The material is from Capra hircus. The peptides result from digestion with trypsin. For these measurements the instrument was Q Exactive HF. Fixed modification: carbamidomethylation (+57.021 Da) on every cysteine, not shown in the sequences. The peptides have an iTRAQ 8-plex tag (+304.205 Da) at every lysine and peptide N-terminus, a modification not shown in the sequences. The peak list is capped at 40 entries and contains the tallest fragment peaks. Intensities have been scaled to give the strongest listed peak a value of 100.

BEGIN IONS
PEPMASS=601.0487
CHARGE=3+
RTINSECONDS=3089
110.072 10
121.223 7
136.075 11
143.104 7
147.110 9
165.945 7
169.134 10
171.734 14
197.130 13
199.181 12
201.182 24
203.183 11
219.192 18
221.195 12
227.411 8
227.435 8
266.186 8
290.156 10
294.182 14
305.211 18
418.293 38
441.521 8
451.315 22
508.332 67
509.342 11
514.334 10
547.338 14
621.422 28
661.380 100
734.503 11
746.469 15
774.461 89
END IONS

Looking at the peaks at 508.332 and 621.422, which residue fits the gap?
Taking the difference yields 113.090, in agreement with leucine or isoleucine (L/I), residue mass 113.084.

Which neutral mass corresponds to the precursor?
Computed: 1800.124 Da. Method: (m/z − 1.00728) × 3.

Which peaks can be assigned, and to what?
451.315  y1 +K
508.332  y2 +G
621.422  y3 +I
734.503  y4 +I
514.334  y7^2 +PPV
418.293  b1 +I
547.338  b2 +E
661.380  b3 +N
774.461  b4 +L
746.469  a4
305.211  cleaved tag

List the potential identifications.
IENLPPVIIGK (99%)

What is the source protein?
Leucine-rich repeat-containing protein 57 (LRRC57, A0A452DZZ5), residues 50 to 60.